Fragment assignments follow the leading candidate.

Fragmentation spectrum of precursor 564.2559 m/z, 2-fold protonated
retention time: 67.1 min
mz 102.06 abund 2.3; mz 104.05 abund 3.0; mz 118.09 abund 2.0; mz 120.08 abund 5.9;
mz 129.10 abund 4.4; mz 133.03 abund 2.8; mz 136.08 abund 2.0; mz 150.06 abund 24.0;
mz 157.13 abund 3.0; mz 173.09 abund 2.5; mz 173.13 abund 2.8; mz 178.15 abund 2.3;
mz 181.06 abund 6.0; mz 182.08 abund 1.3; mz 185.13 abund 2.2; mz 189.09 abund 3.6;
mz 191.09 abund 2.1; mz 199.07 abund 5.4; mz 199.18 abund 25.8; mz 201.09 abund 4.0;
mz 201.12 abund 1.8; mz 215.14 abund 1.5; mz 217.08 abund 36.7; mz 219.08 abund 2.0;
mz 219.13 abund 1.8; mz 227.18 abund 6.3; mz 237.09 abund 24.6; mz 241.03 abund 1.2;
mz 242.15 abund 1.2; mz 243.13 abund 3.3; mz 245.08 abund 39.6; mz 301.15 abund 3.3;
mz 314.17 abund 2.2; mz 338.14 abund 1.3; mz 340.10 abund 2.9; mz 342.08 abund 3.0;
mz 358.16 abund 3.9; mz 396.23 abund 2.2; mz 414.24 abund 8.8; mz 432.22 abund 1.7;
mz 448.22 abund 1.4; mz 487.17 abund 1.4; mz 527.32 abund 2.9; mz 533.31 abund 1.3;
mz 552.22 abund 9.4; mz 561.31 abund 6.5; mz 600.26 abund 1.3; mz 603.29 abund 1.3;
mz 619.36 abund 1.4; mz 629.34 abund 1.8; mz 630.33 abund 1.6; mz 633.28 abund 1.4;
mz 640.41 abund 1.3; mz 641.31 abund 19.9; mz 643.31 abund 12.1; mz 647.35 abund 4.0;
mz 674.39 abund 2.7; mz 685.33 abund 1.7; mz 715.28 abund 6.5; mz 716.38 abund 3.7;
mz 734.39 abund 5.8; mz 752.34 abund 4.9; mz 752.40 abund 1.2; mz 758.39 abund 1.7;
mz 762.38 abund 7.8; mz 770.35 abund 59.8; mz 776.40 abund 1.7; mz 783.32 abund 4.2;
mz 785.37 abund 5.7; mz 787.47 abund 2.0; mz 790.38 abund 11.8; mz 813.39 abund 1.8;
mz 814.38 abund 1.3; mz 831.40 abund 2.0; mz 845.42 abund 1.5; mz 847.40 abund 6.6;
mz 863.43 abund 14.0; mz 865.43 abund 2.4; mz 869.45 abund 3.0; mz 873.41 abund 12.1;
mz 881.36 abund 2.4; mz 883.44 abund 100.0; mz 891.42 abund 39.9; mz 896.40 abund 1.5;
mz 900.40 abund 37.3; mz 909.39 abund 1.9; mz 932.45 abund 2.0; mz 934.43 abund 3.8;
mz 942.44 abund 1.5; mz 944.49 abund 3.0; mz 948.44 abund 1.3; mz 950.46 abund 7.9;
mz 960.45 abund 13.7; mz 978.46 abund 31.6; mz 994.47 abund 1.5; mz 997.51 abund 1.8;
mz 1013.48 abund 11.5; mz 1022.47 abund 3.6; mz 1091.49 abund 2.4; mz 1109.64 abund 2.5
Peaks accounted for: [(150.06, "y1 +M"), (237.09, "y2 +S"), (338.14, "y3 +T"), (641.31, "y5 +RF"), (770.35, "y6 +E"), (883.44, "y7 +L"), (245.08, "b2 +DE"), (358.16, "b3 +L"), (643.31, "b5 +ER"), (790.38, "b6 +F"), (891.42, "b7 +T"), (978.46, "b8 +S"), (219.08, "y2-H2O"), (752.34, "y6-H2O"), (865.43, "y7-H2O"), (994.47, "y8-H2O"), (873.41, "b7-H2O"), (960.45, "b8-H2O"), (217.08, "a2"), (762.38, "a6"), (863.43, "a7"), (950.46, "a8"), (189.09, "internal-TS"), (215.14, "internal-EL-CO"), (243.13, "internal-EL"), (102.06, "imm E"), (104.05, "imm M"), (120.08, "imm F")]
Rank 1: DELERFTSM (99%)
Calculated mass: 1126.4965 Da
Explained intensity: 64%
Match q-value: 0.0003
Protein: Protein diaphanous homolog 1 (DIAPH1, O60610)
Protein positions: 47-55
Organism: Homo sapiens
Order not fixed by the main ion series: D1-E2

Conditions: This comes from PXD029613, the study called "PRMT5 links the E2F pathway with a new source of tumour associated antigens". The sample originates from Homo sapiens. HLA class I complexes immunoprecipitated with W6/32 antibody, eluted with acetic acid, peptides separated on ProSwift RP-1S into two pooled fractions (even/odd), label-free, Orbitrap Fusion Lumos. Experimental condition: strain: HCT116; material: colon cancer cells. The analysis was done without digesting the sample with a protease. Acquired on Orbitrap Fusion Lumos.